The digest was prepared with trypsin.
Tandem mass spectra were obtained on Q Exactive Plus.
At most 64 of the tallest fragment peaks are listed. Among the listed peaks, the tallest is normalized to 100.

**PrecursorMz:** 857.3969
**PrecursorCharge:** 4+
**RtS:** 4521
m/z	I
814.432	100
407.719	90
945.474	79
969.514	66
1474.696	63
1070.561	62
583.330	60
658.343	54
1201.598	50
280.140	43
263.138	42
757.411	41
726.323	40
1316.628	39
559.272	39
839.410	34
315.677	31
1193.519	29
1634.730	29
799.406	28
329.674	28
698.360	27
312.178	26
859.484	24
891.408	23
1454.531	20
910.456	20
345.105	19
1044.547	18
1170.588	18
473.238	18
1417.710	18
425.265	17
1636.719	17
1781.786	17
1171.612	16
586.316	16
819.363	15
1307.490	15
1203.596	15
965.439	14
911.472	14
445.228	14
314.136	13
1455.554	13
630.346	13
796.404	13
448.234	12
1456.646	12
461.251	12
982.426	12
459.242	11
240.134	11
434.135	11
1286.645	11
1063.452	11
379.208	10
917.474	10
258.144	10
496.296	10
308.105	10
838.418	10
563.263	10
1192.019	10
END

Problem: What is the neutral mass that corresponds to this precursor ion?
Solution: First m/z − 1.00728, then × 4: 3425.558 Da.

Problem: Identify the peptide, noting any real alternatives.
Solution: {"HGHLNVVGMVGSIDNDFC(cam)GTDMTIGTDSALHR": "secure"}

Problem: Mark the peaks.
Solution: int GSI-18 = 240.13; int GSI = 258.14; b5^2+ = 280.14; int FC(cam) = 308.11; y2 = 312.18; b3-18 = 314.14; b6^2+ = 329.67; int DND = 345.11; b7^2+ = 379.21; b8^2+ = 407.72; y3 = 425.27; int C(cam)GTD = 434.14; b4 = 445.23; b9^2+ = 473.24; y4 = 496.30; b5 = 559.27; y5 = 583.33; a6 = 630.35; b6 = 658.34; y6 = 698.36; b7 = 757.41; y7 = 799.41; b8 = 814.43; y8-18 = 838.42; y8-17 = 839.41; y16^2+ = 891.41; a9 = 917.47; b9 = 945.47; y9 = 969.51; b10 = 1044.55; y19^2+ = 1063.45; y10 = 1070.56; b12-18 = 1170.59; y22^2+ = 1192.02; y11 = 1201.60; y12 = 1316.63; y14 = 1474.70; y15 = 1634.73; y16 = 1781.79